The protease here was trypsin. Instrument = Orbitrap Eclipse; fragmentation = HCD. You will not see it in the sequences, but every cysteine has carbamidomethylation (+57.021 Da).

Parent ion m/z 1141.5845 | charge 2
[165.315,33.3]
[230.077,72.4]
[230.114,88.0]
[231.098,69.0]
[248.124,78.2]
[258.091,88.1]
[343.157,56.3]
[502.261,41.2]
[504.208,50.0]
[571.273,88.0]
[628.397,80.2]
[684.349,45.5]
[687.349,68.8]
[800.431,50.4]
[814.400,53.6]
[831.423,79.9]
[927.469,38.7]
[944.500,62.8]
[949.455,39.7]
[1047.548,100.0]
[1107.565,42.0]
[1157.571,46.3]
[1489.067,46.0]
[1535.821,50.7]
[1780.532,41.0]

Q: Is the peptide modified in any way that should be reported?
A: No reportable modification.

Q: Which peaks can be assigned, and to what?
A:
y2	248.124
y9	1047.548
b2	230.077
b3	343.157
b5	571.273
b6	684.349
b7	831.423
b8	944.500
b9	1107.565
y2-H2O	230.114
y2-NH3	231.098
b7-NH3	814.400
b8-NH3	927.469
LYQP internal	502.261
PQYLNA internal	687.349

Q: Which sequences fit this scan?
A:
  DNIIDLFLYQPQYLNAIQT	99%

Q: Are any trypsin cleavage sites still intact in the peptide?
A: No.

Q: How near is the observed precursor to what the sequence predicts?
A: Taking 1141.5888 as the calculated m/z, the error equals -3.8 ppm.